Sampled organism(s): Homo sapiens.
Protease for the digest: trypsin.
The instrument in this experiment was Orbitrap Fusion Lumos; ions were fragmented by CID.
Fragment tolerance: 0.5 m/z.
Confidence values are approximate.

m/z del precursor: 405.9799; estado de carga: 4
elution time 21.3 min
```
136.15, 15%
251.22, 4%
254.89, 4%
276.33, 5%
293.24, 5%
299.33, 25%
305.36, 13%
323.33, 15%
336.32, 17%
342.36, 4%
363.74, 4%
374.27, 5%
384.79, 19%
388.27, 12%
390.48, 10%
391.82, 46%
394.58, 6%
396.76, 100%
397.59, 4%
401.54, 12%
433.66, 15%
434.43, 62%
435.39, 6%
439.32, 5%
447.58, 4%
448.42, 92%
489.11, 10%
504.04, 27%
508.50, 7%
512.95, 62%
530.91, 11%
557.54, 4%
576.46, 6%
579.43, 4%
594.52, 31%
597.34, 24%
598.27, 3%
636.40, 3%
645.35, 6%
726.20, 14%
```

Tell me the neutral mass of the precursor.
1619.890 Da, calculated as (m/z − 1.00728) × 4.

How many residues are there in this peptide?
8 residues.

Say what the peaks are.
508.50 [y2], 254.89 [y2^2], 645.35 [y3], 323.33 [y3^2], 391.82 [y4^2], 448.42 [y5^2], 512.95 [y6^2], 594.52 [y7^2], 396.76 [y7^3], 434.43 [b1], 597.34 [b2], 726.20 [b3], 489.11 [b5^2], 557.54 [b6^2], 504.04 [y6-H2O^2], 579.43 [b2-H2O], 299.33 [y5^3 or b2^2], 401.54 [p-H2O^4], 136.15 [Imm-Y], 435.39 [b1+i], 598.27 [b2+i]

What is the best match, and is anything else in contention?
(+304.21)-EYEIHHGK(+304.21)
ID confidence: 99%

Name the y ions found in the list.
y2, y3, y4, y5, y6 and y7.